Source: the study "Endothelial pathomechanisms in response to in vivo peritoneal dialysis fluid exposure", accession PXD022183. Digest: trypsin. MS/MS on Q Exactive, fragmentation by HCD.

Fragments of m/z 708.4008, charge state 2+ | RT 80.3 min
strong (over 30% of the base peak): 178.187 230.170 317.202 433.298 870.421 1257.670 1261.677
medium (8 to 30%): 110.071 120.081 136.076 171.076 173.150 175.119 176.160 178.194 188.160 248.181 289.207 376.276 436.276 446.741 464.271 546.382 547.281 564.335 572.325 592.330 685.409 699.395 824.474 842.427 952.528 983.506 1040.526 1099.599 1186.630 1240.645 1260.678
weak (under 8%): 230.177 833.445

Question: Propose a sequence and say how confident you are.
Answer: [TMT6plex]-SFQDYLGK[TMT6plex]
Assignment confidence: confident, 99%
Competing matches: none

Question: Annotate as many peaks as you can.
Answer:
- y1+, 376.276
- y2+, 433.298
- y3+, 546.382
- y5+, 824.474
- y6+, 952.528
- y7+, 1099.599
- b1+, 317.202
- b2+, 464.271
- b3+, 592.330
- b5+, 870.421
- b6+, 983.506
- b7+, 1040.526
- a1+, 289.207
- a2+, 436.276
- a3+, 564.335
- a5+, 842.427
- precursor-H2O++, 699.395
- F immonium, 120.081
- Y immonium, 136.076
- cleaved tag, 230.170

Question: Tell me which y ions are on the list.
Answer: y1, y2, y3, y5, y6 and y7.

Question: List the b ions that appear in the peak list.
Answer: b1, b2, b3, b5, b6 and b7.

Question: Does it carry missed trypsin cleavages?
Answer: The peptide contains none.

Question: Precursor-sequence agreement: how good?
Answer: Computed m/z 708.4004, giving +0.6 ppm error.